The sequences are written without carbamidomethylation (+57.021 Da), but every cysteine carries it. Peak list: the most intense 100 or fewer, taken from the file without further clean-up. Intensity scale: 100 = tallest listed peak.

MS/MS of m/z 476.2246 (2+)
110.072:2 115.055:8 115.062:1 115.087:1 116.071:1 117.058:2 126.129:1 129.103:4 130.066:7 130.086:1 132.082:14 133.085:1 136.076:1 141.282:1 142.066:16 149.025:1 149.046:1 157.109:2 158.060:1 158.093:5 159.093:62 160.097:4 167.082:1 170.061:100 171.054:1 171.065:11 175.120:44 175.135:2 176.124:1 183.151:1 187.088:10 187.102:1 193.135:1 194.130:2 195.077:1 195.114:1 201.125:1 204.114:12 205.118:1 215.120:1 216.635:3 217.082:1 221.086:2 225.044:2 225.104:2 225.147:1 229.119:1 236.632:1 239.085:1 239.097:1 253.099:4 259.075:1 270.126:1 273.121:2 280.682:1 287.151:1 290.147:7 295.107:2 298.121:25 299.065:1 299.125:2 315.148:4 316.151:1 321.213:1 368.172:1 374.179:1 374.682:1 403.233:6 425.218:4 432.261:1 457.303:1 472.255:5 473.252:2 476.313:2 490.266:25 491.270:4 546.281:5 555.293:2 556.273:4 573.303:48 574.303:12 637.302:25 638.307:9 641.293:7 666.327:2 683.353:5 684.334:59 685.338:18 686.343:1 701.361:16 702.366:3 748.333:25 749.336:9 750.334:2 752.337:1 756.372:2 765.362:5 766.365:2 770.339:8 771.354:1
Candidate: WQM(ox)SLDR (0.99)
Modifications: oxidation on M3
Formula: C40H62N12O13S
Monoisotopic mass: 950.4280 Da
Bond coverage: 6 of 6
From protein: Enolase-phosphatase E1 (ENOPH1, Q9UHY7)
Location: 99-105
Taxon: Homo sapiens
Observed mass: 950.435 Da
Ion assignments:
* 175.12 = y1 +R
* 290.15 = y2 +D
* 403.23 = y3 +L
* 490.27 = y4 +S
* 637.30 = y5 +M(ox)
* 765.36 = y6 +Q
* 315.15 = b2 +WQ
* 157.11 = y1-H2O
* 158.09 = y1-NH3
* 273.12 = y2-NH3
* 472.26 = y4-H2O
* 236.63 = y4-H2O++
* 573.30 = y5-CH4SO
* 701.36 = y6-CH4SO
* 748.33 = y6-NH3
* 374.18 = y6-H2O++
* 298.12 = b2-NH3
* 287.15 = a2
* 316.15 = int. SLD
* 159.09 = immonium W
* 160.10 = immonium W isotope
* 176.12 = y1 isotope
* 299.13 = b2-NH3 isotope
* 374.68 = y6-H2O++ isotope
* 491.27 = y4 isotope
* 574.30 = y5-CH4SO isotope
* 638.31 = y5 isotope
* 702.37 = y6-CH4SO isotope
* 749.34 = y6-NH3 isotope
* 750.33 = y6-NH3 2nd isotope
* 766.37 = y6 isotope

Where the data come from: Organism(s): Homo sapiens. How were the ions fragmented? By HCD.